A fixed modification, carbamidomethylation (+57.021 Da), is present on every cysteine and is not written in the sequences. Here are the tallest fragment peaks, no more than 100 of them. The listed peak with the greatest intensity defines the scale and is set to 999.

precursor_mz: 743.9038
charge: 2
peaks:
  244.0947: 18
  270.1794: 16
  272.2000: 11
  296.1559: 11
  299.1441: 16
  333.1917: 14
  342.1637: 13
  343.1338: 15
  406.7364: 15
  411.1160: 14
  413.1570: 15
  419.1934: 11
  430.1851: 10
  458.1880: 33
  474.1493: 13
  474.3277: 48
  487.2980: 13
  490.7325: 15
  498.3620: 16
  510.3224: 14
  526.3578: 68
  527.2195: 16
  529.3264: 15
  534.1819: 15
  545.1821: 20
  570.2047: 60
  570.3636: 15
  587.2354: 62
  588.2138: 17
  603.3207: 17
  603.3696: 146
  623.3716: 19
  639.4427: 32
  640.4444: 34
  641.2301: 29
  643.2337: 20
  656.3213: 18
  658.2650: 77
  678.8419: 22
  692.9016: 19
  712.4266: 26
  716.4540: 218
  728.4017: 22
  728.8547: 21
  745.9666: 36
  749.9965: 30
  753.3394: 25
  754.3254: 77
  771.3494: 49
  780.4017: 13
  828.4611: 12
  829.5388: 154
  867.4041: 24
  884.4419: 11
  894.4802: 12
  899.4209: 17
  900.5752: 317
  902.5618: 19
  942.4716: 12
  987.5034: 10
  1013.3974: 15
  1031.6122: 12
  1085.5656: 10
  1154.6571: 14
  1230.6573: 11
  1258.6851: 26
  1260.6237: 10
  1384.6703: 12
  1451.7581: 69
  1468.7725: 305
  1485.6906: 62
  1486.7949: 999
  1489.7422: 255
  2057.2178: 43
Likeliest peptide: LDDNEALIEK(+86.04)LK
Probability: 85%
Alternative assignments: LDDNEALIEKLK(+86.04), 5%
Modifications: hydroxyisobutyrylation on K10
Bond coverage: 7 of 11
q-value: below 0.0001
Protein match: Signal recognition particle subunit SRP54 (Srp54, P14576)
Taxon: Mus musculus
Neutral mass: 1485.793 Da
Residues whose order the peaks leave open: L1-D2, D3-N4, K10-K12
What each peak is (top candidate): b4+ 458.19, DDNE internal 474.15, y3+ 474.33, b5-NH3+ 570.20, b5+ 587.24, y4+ 603.37, b6+ 658.27, y11-NH3++ 678.84, y5+ 716.45, b7-H2O+ 753.34, b7-NH3+ 754.33, b7+ 771.35, y6+ 829.54, b8-NH3+ 867.40, b8+ 884.44, y7+ 900.58, y10+ 1258.69, precursor+ 1486.79

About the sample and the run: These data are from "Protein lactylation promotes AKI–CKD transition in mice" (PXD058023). The sample derives from Mus musculus. Experimental condition: material: kidney. enzyme=trypsin. The mass spectrometer used for acquisition was timsTOF Pro. The software merged each recognised isotope cluster into one peak at charge 1.